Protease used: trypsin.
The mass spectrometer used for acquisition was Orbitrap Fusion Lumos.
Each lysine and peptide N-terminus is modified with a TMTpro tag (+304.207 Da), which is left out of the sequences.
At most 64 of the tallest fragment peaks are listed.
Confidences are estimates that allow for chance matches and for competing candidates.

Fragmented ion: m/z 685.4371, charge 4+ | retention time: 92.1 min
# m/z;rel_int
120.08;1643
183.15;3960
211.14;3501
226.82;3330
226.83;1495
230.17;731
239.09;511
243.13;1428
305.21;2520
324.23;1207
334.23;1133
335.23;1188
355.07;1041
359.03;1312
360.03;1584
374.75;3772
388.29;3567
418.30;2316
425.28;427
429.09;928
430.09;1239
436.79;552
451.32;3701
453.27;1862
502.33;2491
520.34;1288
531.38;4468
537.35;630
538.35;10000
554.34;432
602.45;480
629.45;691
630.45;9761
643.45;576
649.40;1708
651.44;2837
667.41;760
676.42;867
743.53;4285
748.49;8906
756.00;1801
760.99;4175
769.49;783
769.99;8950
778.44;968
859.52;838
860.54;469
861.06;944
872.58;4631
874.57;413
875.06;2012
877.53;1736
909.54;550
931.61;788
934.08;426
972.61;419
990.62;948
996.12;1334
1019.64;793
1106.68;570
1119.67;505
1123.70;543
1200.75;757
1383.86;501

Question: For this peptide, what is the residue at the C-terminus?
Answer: K (lysine).

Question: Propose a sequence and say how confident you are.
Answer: {"LLVLEFSKPIIEPLSK": "almost certain, 99%"}

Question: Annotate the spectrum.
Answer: 538.35 = y2, 630.45 = b3, 769.99 = b8++, 748.49 = y4, 872.58 = b5, 531.38 = b2, 743.53 = b4, 760.99 = b8-H2O++, 183.15 = internal-PI-CO, 374.75 = y4++, 451.32 = y1, 211.14 = internal-PI, 651.44 = y3, 305.21 = intact tag, 418.30 = b1, 875.06 = b10++, 453.27 = internal-PIIE, 877.53 = y5, 649.40 = internal-FSK-H2O, 120.08 = immonium F, 243.13 = internal-LE, 996.12 = b12++, 520.34 = y2-H2O, 324.23 = internal-PII, 990.62 = y6, 859.52 = y5-H2O, 1019.64 = b6, 931.61 = b11++, 667.41 = internal-FSK, 1200.75 = y8, 643.45 = internal-KPI, 1106.68 = b7, 602.45 = a3, 860.54 = y10++, 934.08 = y11++, 972.61 = y6-H2O

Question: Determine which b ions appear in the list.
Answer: b1, b2, b3, b4, b5, b6, b7, b8, b10, b11 and b12.

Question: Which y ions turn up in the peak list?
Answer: y1, y2, y3, y4, y5, y6, y8, y10 and y11.

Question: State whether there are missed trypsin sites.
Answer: No site was missed.